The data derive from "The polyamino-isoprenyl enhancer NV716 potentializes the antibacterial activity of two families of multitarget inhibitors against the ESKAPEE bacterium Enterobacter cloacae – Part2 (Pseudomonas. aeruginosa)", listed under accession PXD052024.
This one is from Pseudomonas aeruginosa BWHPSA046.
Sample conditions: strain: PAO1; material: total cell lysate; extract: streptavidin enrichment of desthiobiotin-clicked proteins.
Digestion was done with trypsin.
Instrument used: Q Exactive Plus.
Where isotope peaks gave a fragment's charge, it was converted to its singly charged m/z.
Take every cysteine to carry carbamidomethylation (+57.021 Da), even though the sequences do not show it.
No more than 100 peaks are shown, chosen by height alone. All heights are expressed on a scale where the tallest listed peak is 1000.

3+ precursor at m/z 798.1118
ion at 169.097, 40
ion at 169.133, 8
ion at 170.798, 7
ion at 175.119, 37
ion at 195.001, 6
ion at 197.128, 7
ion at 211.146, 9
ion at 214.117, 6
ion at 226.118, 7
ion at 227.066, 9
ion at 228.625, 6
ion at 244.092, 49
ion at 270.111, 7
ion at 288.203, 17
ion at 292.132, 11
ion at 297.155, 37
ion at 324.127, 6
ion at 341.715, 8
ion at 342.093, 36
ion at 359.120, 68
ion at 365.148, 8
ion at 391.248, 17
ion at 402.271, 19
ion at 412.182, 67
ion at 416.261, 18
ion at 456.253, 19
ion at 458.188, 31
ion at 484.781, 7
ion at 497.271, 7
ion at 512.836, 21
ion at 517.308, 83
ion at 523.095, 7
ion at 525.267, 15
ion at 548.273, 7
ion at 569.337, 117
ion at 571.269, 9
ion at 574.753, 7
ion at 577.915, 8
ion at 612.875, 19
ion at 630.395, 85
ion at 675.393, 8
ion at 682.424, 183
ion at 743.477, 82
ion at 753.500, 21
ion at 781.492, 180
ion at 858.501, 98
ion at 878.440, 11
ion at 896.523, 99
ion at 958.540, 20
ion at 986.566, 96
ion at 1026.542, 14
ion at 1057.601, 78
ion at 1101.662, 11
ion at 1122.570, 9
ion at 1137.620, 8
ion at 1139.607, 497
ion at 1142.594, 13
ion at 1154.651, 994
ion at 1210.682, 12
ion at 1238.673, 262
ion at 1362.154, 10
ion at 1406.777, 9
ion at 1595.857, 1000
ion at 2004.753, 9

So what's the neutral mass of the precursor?
Mass (neutral) 2391.314 Da, computed as (m/z − 1.00728) × 3.

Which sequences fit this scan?
RDLALLVDQDVPAQDILTQIR (prob. 99%)

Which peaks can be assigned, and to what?
169.097  internal-PA
169.133  internal-VP-28
175.119  y_1
197.128  internal-VP
244.092  internal-DQ
288.203  y_2
297.155  internal-PAQ
341.715  b_6(2+)
359.120  internal-DQD
391.248  b_7(2+)
412.182  internal-PAQD
416.261  y_3
456.253  b_4
458.188  internal-VDQD
484.781  y_8-18(2+)
517.308  y_4
525.267  internal-PAQDI
569.337  b_5
630.395  y_5
682.424  b_6
743.477  y_6
753.500  a_7
781.492  b_7
858.501  y_7
896.523  b_8
986.566  y_8
1057.601  y_9
1122.570  b_10-17
1137.620  y_10-17
1139.607  b_10
1154.651  y_10
1210.682  a_11
1238.673  b_11
1406.777  b_13

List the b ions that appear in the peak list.
b4, b5, b6, b7, b8, b10, b11 and b13.

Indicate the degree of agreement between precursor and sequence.
The m/z should be 798.1113 in theory, so the error is +0.6 ppm.